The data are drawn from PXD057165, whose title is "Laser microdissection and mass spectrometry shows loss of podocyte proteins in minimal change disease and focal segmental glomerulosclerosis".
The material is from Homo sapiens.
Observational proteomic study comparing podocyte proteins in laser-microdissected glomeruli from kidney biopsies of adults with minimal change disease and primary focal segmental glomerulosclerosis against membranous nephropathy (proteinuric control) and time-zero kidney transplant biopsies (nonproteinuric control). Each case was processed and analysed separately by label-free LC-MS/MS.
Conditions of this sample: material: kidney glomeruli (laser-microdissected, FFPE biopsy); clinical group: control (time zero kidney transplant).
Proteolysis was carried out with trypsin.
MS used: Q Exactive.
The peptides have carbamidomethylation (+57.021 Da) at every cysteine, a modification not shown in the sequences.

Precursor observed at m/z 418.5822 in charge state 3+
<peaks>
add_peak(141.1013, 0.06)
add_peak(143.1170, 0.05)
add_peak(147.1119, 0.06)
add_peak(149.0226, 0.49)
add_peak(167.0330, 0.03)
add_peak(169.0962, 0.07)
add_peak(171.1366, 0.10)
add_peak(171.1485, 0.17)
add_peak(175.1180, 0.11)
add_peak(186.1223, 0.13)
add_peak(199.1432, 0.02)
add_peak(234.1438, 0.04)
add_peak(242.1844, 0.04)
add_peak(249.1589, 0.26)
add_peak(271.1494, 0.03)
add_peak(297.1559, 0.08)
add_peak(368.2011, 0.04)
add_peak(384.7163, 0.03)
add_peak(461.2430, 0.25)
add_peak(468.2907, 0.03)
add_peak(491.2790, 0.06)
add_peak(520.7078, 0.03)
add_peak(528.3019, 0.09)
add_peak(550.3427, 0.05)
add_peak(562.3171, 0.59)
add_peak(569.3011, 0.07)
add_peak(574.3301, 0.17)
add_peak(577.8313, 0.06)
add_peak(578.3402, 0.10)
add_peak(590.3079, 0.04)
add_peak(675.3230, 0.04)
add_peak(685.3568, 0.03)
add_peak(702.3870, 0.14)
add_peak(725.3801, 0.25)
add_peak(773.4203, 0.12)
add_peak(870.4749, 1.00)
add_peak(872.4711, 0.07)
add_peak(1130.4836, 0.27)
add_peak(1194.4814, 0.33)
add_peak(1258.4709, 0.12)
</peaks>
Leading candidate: VVGKPAQLGTQR
Certainty: 99%
Mods: none; Chemical formula: C54H96N18O16; Theoretical neutral mass: 1252.7252 Da; Share of listed intensity explained: 40%; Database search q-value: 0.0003; Species: Homo sapiens; Neutral mass: 1252.725 Da; Order taken from the database: G3-K4, G9-Q11
Fragment ions: y8 (870.4749); y4 (461.2430); a2 (171.1485); y5 (574.3301); y6 (702.3870); y7 (773.4203); y1 (175.1180); y10++ (528.3019); int PAQ (297.1559); y9-NH3++ (491.2790); y11++ (577.8313); y6-NH3 (685.3568); b2 (199.1432)